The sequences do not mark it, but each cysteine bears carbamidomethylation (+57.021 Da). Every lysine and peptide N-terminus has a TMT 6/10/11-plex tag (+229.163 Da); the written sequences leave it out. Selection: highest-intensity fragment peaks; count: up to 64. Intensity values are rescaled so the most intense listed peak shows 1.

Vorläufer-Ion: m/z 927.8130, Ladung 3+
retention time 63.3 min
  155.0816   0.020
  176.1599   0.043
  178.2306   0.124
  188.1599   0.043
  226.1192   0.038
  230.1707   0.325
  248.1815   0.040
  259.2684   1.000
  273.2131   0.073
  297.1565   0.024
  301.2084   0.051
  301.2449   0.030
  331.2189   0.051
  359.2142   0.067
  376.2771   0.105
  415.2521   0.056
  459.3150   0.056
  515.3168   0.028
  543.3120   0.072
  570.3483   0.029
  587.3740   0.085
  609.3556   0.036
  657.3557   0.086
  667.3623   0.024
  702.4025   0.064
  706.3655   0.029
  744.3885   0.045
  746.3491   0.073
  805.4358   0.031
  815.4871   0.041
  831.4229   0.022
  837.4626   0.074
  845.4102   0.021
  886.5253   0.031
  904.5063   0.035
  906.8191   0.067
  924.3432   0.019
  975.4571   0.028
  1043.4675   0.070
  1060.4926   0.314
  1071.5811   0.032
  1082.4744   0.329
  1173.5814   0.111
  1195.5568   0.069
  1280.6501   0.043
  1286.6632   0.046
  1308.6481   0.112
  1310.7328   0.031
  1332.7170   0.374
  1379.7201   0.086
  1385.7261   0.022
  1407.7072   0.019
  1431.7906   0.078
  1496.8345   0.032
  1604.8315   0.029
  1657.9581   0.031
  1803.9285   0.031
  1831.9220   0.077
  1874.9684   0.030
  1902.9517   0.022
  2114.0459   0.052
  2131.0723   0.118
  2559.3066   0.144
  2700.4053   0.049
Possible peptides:
* ANQNSSNDLLVPGAAQAIDQM[Oxidation]K plus a sodium ion in place of a proton (+21.982 Da), site not determined (prob. 90%)
Source protein: Small, acid-soluble spore protein B (sspB, P04832)
Location: 2-23
Assigned peaks:
1082.4744,b8
230.1707,cleaved tag
2131.0723,b19
1308.6481,b10
376.2771,y1
657.3557,b4
1379.7201,a11
587.3740,y3-CH4SO
1831.9220,b16
273.2131,a1
543.3120,b3
1195.5568,b9
702.4025,y4-CH4SO
415.2521,b2
459.3150,y2-CH4SO
2114.0459,b19-NH3
301.2084,b1
744.3885,b5
1280.6501,a10
815.4871,y5-CH4SO
226.1192,PGA internal
886.5253,y6-CH4SO
1803.9285,a16
1310.7328,y11-CH4SO
1874.9684,a17
515.3168,a3
297.1565,PGAA internal
831.4229,b6
1902.9517,b17
1407.7072,b11

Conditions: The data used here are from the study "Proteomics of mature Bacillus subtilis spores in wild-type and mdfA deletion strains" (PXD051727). The biological source of the sample is Bacillus subtilis PY79. Digestion of the proteins employed trypsin. The instrument was Orbitrap Fusion.